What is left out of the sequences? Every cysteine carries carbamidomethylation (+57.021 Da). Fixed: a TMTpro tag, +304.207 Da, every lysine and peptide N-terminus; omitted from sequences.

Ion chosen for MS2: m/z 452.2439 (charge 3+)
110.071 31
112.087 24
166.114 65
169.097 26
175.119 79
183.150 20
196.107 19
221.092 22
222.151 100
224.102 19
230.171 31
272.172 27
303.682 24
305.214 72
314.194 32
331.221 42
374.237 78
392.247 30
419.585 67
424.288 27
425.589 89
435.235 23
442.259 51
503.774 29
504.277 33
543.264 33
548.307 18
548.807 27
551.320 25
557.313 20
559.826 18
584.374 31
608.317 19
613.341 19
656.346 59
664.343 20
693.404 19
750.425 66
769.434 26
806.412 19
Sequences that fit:
1. S[Phospho]PLLNDRR (confidence 0.99)
PTMs: phosphorylation on S1; Theoretical neutral mass: 1353.7091 Da; Intensity explained: 41%; Bond coverage: 3 of 7; Species: Homo sapiens; Residues the ladder does not order: P2-D6
Ions assigned: Imm-R-NH3 (112.087), y2++ (166.114), y1 (175.119), cleaved tag (305.214), y2-NH3 (314.194), y2 (331.221), p-H3PO4+++ (419.585), y7++ (442.259), y4-NH3 (543.264), b3-H3PO4 (584.374), y5-NH3 (656.346), b3-H2O (664.343), y6-NH3 (769.434)

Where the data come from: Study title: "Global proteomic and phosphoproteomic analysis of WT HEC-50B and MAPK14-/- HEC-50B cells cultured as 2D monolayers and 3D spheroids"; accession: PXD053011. The origin of the sample is Homo sapiens. Conditions of this sample: strain: HEC-50B; material: cells; time: 12 days culture; extract: phosphopeptides (Fe-NTA enrichment); mixed conditions: wild type and MAPK14 knockout, 2D monolayer and 3D spheroid; fraction: 3. Proteolysis was carried out with trypsin. Instrument: Orbitrap Exploris 480; fragmentation: HCD.